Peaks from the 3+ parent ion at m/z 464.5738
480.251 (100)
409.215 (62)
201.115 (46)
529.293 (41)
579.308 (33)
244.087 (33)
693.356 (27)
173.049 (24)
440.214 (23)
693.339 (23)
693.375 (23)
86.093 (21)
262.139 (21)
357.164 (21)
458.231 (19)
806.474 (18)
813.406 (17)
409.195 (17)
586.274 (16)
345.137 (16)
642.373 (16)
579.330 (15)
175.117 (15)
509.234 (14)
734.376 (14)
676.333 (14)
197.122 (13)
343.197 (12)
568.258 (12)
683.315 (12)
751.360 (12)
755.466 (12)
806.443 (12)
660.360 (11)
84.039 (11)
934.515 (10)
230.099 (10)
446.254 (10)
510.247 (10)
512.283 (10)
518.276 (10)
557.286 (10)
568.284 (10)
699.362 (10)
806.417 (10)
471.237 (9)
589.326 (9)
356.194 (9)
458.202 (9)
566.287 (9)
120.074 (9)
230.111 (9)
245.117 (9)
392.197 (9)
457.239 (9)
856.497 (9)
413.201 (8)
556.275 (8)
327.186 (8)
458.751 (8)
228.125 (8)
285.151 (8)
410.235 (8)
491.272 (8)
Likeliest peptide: DGALTQLNVAFSR
Assignment confidence: 0.99
Formula: C60H98N18O20 | Calculated monoisotopic mass: 1390.7205 Da | Error: -15.0 ppm | Matched intensity: 42% | Cleavages seen: 9 of 12 | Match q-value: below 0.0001 | Taxon: Homo sapiens | Residues the ladder does not order: D1-A3, F11-S12
Peak labels:
480.251 (100) y_4
409.215 (62) y_3
201.115 (46) ?
529.293 (41) ?
579.308 (33) ?
244.087 (33) b_3
693.356 (27) ?
173.049 (24) ?
440.214 (23) b_5-H2O
693.339 (23) ?
693.375 (23) y_6
86.093 (21) imm L/I
262.139 (21) ?
357.164 (21) ?
458.231 (19) b_5
806.474 (18) ?
813.406 (17) b_8
409.195 (17) ?
586.274 (16) b_6
345.137 (16) ?
642.373 (16) ?
579.330 (15) y_5
175.117 (15) y_1
509.234 (14) ?
734.376 (14) ?
676.333 (14) y_6-NH3
197.122 (13) ?
343.197 (12) int(LTQ)
568.258 (12) b_6-H2O
683.315 (12) ?
751.360 (12) ?
755.466 (12) ?
806.443 (12) y_7
660.360 (11) ?
84.039 (11) ?
934.515 (10) y_8
230.099 (10) ?
446.254 (10) ?
510.247 (10) ?
512.283 (10) ?
518.276 (10) y_9++
557.286 (10) ?
568.284 (10) ?
699.362 (10) b_7
806.417 (10) ?
471.237 (9) ?
589.326 (9) ?
356.194 (9) ?
458.202 (9) ?
566.287 (9) ?
120.074 (9) ?
230.111 (9) ?
245.117 (9) ?
392.197 (9) y_3-NH3
457.239 (9) int(TQLN)
856.497 (9) ?
413.201 (8) ?
556.275 (8) ?
327.186 (8) ?
458.751 (8) y_8-H2O++
228.125 (8) ?
285.151 (8) ?
410.235 (8) ?
491.272 (8) ?

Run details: Organism of origin: Homo sapiens. Experimental condition: strain: induced pluripotent stem cell line 606A1, passage 46; material: cell lysate. The digesting enzyme was trypsin. Which instrument? TripleTOF 5600.